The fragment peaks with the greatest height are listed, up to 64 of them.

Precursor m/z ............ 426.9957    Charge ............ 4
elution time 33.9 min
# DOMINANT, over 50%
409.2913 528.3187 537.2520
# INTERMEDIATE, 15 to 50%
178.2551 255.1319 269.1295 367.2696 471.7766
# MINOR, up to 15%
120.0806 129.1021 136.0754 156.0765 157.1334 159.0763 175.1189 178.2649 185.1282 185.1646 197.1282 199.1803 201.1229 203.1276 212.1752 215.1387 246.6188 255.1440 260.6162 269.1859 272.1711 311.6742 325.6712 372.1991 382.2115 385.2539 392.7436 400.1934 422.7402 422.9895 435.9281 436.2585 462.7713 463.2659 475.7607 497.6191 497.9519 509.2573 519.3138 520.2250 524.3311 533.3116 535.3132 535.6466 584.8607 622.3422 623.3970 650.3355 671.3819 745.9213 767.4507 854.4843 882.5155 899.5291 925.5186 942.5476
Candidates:
#1 RENHILASGSVRIPR (confidence 99%)
Chemical formula: C72H125N27O21
Theoretical neutral mass: 1703.9543 Da
Precursor error: -0.4 ppm
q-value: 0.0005
Protein match: Protein sidekick-1 (SDK1, Q7Z5N4)
Position in protein: 515-529
Protein's organism: Homo sapiens
Residues whose order the peaks leave open: R1-N3, G9-R12
Ions assigned: 157.1334: LA-28 internal, 159.0763: AS internal, 175.1189: y1, 185.1282: LA internal, 255.1440: b6^3, 260.6162: b4-17^2, 269.1295: b4^2, 272.1711: y2, 325.6712: b5^2, 372.1991: a3, 382.2115: b6^2, 385.2539: y3, 392.7436: y7^2, 400.1934: b3, 422.7402: p-17^4, 422.9895: p-17^4 iso1, 435.9281: y12^3, 436.2585: y8^2, 462.7713: y9-18^2, 463.2659: y9-17^2, 471.7766: y9^2, 509.2573: a4, 519.3138: y10-18^2, 520.2250: b4-17, 524.3311: y4-17, 528.3187: y10^2, 537.2520: b4, 584.8607: y11^2, 622.3422: a5, 623.3970: y5-17, 650.3355: b5, 767.4507: y7-17, 854.4843: y8-17, 925.5186: y9-17, 942.5476: y9

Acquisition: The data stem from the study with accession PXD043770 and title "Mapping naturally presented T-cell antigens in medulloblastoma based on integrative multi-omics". Sample source (organism): Homo sapiens. Recorded for this sample: material: brain tumor tissue; clinical group: medulloblastoma; extract: HLA class II immunoprecipitation (Tü39 and L243). Protease digestion: not performed. The fragmentation method was HCD, and the measurements were made on Orbitrap Fusion Lumos.